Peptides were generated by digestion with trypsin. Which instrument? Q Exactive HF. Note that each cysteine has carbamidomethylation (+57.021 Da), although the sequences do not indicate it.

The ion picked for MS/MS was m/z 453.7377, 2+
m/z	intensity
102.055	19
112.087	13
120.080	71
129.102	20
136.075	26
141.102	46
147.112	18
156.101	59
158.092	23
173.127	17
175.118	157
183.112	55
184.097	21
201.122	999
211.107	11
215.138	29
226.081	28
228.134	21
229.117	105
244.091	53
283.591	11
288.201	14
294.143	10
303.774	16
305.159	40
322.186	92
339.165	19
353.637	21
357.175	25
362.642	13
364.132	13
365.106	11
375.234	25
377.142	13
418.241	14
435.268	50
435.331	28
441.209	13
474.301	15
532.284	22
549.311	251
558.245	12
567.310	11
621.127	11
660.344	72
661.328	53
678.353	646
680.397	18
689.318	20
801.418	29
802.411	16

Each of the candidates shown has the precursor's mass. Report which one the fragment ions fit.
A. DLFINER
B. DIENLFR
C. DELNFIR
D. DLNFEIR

Option B, DIENLFR. b and y ion matches: 3 for A, 6 for B, 4 for C and 4 for D.

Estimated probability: 99%
Peak assignments:
immonium E 102.055
immonium R-NH3 112.087
immonium F 120.080
y1-NH3 158.092
y1 175.118
a2 201.122
b2-H2O 211.107
internal EN-H2O 226.081
internal NL 228.134
b2 229.117
internal EN 244.091
y2-NH3 305.159
y2 322.186
internal IEN-H2O 339.165
internal IEN 357.175
y3-NH3 418.241
y3 435.268
y4-NH3 532.284
y4 549.311
y5-H2O 660.344
y5-NH3 661.328
y5 678.353